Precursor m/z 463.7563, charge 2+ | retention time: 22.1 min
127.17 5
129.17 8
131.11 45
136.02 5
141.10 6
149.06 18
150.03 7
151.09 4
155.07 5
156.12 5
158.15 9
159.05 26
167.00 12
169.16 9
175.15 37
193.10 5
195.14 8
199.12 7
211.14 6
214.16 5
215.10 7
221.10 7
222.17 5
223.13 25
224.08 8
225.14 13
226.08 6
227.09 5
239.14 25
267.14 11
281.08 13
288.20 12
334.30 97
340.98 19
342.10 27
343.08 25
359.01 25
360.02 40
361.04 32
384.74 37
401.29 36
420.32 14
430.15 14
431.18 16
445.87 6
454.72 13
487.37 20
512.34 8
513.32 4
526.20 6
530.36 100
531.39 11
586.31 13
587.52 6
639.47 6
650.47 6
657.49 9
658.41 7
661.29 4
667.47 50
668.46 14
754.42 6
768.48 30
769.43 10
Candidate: SATHELIR - very strong
Modified residues: none; Chemical formula: C39H67N13O13; Monoisotopic mass: 925.4981 Da; Share of listed intensity explained: 53%; Neutral mass: 925.498 Da; Stretches of unproven order: none
Peak labels: 175.15 = y1 | 288.20 = y2 | 401.29 = y3 | 530.36 = y4 | 667.47 = y5 | 334.30 = y5^2 | 768.48 = y6 | 384.74 = y6^2 | 420.32 = y7^2 | 159.05 = b2 | 526.20 = b5 | 639.47 = b6 | 158.15 = y1-17 | 512.34 = y4-18 | 650.47 = y5-17 | 141.10 = b2-18 | 131.11 = a2 | 454.72 = parent-18^2 | 531.39 = y4 M+1 | 668.46 = y5 M+1 | 769.43 = y6 M+1

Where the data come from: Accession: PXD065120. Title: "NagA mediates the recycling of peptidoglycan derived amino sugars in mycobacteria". The sample comes from Mycolicibacterium smegmatis. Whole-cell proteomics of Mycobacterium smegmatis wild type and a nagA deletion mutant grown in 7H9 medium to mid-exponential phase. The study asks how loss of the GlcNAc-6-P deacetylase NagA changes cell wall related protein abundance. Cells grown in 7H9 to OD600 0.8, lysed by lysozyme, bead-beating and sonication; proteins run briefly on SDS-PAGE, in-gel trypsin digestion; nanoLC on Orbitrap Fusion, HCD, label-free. Sample conditions: material: whole cells; medium: Middlebrook 7H9; time: mid-exponential phase (OD600 0.8); genotype: nagA deletion mutant. enzyme=trypsin. What were the spectra measured on? Orbitrap Fusion. Fragment tolerance: 0.5 m/z.